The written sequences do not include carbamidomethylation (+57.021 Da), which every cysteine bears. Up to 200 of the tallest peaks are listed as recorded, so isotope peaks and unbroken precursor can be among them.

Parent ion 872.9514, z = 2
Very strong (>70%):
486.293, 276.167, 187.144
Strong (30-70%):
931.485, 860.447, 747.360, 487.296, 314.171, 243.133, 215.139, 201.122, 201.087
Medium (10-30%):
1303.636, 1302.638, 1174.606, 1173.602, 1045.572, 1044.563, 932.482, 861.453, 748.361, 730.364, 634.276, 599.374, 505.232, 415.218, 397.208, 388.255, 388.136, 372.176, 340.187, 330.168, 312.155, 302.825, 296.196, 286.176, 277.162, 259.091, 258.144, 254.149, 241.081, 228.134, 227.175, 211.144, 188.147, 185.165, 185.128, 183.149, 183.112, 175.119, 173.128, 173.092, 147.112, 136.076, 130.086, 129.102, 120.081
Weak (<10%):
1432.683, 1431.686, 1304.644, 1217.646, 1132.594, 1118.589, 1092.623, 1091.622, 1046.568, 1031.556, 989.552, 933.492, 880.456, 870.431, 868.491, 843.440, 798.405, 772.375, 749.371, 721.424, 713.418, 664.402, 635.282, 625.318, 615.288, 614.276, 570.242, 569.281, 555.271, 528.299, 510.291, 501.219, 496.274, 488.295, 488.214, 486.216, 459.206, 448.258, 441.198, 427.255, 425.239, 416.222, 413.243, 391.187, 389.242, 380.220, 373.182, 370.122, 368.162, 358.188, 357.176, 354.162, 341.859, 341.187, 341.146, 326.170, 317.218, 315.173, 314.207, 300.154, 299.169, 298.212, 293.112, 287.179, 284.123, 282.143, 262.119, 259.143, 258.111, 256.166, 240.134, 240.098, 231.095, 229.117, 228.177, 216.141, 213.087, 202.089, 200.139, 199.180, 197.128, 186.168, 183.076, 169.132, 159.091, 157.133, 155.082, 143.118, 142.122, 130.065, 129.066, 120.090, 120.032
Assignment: LSLEEELALLENDTR (confidence 99%)
Calculated mass: 1743.8891 Da; Precursor mass error: -0.5 ppm; Matched intensity: 37%; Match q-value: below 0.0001; Protein match: Der GTPase-activating protein YihI (yihI, B4EZM0); Species: Proteus mirabilis; Measured neutral mass: 1743.888 Da; Stretches of unproven order: L1-S2
Peak assignments: 175.119 [y1]; 276.167 [y2]; 391.187 [y3]; 505.232 [y4]; 634.276 [y5]; 747.360 [y6]; 860.447 [y7]; 931.485 [y8]; 1044.563 [y9]; 1173.602 [y10]; 1302.638 [y11]; 1431.686 [y12]; 201.122 [b2]; 314.207 [b3]; 259.143 [y2-NH3]; 373.182 [y3-H2O]; 488.214 [y4-NH3]; 183.112 [b2-H2O]; 296.196 [b3-H2O]; 425.239 [b4-H2O]; 173.128 [a2]; 298.212 [int. LAL]; 314.171 [int. ELA]; 354.162 [int. LEE-H2O]; 357.176 [int. LEN]; 370.122 [int. EEE-H2O]; 372.176 [int. LEE]; 388.136 [int. EEE]; 427.255 [int. ELAL]; 459.206 [int. SLEE]; 501.219 [int. LEEE]; 315.173 [int. ELA M+1]; 635.282 [y5 M+1]; 748.361 [y6 M+1]; 749.371 [y6 M+2]; 861.453 [y7 M+1]; 932.482 [y8 M+1]; 933.492 [y8 M+2]; 1045.572 [y9 M+1]; 1046.568 [y9 M+2]; 1174.606 [y10 M+1]; 1303.636 [y11 M+1]; 1304.644 [y11 M+2]; 1432.683 [y12 M+1]
Another precursor seems to contribute: EAVQWTYFGYLAAVK [z=2] - 147.112 [y1]; 201.087 [b2]; 300.154 [b3]; 317.218 [y3]; 388.255 [y4]; 664.402 [y6]; 721.424 [y7]; 868.491 [y8]; 1031.556 [y9]; 1132.594 [y10]

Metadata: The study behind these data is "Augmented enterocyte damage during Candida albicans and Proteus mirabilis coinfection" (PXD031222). Organisms in this study: Candida albicans and Proteus mirabilis HI4320. Sample details: strain: HI4320; medium: KBM cell culture medium; treatment: none (unconditioned medium); time: 5 h. Proteolysis was carried out with trypsin. Instrument = Q Exactive HF.